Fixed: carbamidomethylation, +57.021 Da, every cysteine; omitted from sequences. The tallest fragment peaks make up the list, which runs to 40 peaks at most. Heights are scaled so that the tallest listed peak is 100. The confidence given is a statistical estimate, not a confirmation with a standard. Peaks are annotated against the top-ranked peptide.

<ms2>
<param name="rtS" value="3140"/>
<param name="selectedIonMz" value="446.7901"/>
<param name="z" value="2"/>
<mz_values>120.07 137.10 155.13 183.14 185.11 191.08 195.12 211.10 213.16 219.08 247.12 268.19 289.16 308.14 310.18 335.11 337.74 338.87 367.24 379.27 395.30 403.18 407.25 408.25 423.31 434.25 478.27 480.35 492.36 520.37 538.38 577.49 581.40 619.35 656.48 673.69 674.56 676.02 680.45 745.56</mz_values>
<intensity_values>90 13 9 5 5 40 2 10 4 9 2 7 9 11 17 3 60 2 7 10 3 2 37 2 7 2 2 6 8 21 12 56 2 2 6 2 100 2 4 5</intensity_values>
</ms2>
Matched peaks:
y1 +K[+8.0142]	155.13
y2 +I	268.19
y3 +V	367.24
y4 +L	480.35
y5 +P	577.49
y5^2	289.16
y6 +P	674.56
y6^2	337.74
y7 +A	745.56
b2 +FA	219.08
y1-H2O	137.10
y6-H2O	656.48
b4-H2O	395.30
a2	191.08
Best hit: FAPPLVIK[+8.0142]
Assignment confidence: 0.99
Mods: a heavy SILAC label on K8
Molecular formula: C39[13C]6H73N7[15N]2O9
Calculated mass: 891.5673 Da
Precursor error: -1.9 ppm
Intensity explained: 55%
Bond coverage: 7 of 7

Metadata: Species sampled: Homo sapiens. Conditions of this sample: strain: HEK293 Flp-In T-REx; material: whole cell lysate; medium: SILAC DMEM high glucose with 10% dialyzed FBS; time: 72 h after siRNA transfection; silac mix: TRABD siRNA versus non-targeting siRNA. Digestion protease: trypsin. These are HCD spectra acquired on Orbitrap Ascend. Low-resolution MS/MS; allow 0.5 m/z on fragment masses.